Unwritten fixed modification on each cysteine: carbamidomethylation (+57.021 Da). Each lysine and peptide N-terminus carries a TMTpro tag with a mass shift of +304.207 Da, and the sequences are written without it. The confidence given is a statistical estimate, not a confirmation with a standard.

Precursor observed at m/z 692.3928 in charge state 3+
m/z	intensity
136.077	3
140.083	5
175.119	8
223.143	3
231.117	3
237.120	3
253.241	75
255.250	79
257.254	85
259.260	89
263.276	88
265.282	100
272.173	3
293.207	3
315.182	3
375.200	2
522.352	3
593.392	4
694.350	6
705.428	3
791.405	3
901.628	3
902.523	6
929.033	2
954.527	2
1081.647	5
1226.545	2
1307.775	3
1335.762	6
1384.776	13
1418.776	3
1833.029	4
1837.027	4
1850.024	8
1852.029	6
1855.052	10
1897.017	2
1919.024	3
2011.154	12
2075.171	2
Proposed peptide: EKNEPEM[+15.9949]AAK
Posterior probability: 0.90
Elemental formula: C71[13C]21H154N16[15N]6O28S; Theoretical neutral mass: 2074.1550 Da; Precursor error: +0.7 ppm; Intensity explained: 4%; Observed mass: 2074.157 Da
Interpreted peaks: 522.352 y2; 593.392 y3; 1335.762 b6; 902.523 y6-CH4SO; 1418.776 b7-CH4SO; 2075.171 p

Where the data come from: Organism(s): Cricetulus griseus. Sample details: run type: fraction series; strain: CHO-K1 GS; material: cells; extract: tryptic peptides, high pH reversed-phase fraction; fraction: fraction 2. Peptides were generated by digestion with trypsin. The mass spectrometer was timsTOF Pro.